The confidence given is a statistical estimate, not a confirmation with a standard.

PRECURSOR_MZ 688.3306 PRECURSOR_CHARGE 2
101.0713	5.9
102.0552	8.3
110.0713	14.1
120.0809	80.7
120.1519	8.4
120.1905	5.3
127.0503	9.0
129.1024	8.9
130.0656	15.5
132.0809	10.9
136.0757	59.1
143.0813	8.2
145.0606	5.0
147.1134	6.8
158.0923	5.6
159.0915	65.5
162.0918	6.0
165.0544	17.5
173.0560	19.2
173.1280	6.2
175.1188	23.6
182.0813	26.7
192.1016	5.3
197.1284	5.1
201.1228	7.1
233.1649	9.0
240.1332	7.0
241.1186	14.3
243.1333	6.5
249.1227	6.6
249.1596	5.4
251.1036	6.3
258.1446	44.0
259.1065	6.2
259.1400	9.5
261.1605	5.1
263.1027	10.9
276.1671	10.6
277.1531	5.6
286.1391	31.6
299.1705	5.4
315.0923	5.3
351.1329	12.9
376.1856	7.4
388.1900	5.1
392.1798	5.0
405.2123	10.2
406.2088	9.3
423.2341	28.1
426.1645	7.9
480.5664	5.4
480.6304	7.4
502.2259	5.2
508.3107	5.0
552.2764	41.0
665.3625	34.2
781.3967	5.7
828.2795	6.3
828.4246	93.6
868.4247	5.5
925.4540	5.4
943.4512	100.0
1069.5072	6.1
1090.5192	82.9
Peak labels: 175.1188 = y1 +R, 276.1671 = y2 +T, 423.2341 = y3 +F, 552.2764 = y4 +E, 665.3625 = y5 +L, 828.4246 = y6 +Y, 943.4512 = y7 +D, 1090.5192 = y8 +F, 173.0560 = b2 +N[Deamidated]G, 286.1391 = b3 +L, 158.0923 = y1-NH3, 259.1400 = y2-NH3, 406.2088 = y3-NH3, 145.0606 = a2, 258.1446 = a3, 233.1649 = internal LF-CO, 243.1333 = internal LE, 249.1227 = internal FT, 249.1596 = internal YL-CO, 261.1605 = internal LF, 263.1027 = internal FD, 277.1531 = internal YL, 376.1856 = internal LFD, 392.1798 = internal DYL, 426.1645 = internal FDY, 102.0552 = imm E, 120.0809 = imm F, 136.0757 = imm Y
Match: N[Deamidated]GLFDYLEFTR [confident]
Modifications: deamidation on N1; Formula: C64H90N14O20; Calculated mass: 1374.6456 Da; Error: +0.8 ppm; Share of listed intensity explained: 68%; Bond coverage: 9 of 10; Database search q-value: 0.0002; Taxon: Drosophila melanogaster; Measured neutral mass: 1374.647 Da

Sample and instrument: The material is from Drosophila melanogaster. Proteolytic enzyme: trypsin. Measured on Q Exactive (HCD).